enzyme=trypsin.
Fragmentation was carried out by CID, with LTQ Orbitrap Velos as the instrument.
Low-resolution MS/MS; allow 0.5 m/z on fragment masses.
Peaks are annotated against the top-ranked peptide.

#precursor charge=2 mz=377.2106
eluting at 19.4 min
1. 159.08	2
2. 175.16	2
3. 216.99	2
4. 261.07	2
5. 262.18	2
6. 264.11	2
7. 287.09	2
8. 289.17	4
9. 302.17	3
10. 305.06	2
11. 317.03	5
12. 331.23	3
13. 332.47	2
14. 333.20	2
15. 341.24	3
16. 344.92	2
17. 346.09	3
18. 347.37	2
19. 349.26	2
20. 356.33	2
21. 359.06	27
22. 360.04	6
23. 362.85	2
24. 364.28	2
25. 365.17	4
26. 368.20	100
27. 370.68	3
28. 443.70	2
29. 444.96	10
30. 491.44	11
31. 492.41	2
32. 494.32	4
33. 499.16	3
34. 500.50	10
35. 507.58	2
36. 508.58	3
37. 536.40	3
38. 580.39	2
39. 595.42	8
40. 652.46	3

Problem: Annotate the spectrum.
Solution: y4 at 494.32; y5 +T at 595.42; y6 +G at 652.46; b2 +TG at 159.08; parent-H2O^2 at 368.20

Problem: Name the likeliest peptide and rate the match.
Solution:
1. TGTFTVK (prob. 98%)

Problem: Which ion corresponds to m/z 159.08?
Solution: The peak at m/z 159.08 belongs to b2, i.e. the first 2 residues (TG), charge 1+.

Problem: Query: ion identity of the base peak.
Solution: m/z 368.20: parent-H2O^2, the whole peptide after loss of water.

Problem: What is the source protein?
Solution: Small ribosomal subunit protein eS4 (rps4e, A0A8T5BYS0), residues 20 to 26.